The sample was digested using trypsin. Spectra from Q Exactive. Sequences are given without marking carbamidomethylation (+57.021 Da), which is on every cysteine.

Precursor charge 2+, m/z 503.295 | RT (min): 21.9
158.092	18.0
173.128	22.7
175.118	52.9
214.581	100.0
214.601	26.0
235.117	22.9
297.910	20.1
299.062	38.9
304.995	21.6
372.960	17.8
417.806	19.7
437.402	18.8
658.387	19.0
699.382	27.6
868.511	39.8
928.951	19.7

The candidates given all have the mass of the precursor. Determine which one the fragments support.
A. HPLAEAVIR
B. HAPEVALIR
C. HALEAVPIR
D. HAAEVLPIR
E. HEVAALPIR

A, HPLAEAVIR. In terms of matched b and y ions, the counts are 4 for A, 2 for B, 2 for C, 2 for D and 2 for E.

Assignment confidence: high
Annotated peaks: y1-NH3 = 158.092; y1 = 175.118; b2 = 235.117; y6 = 658.387; y8 = 868.511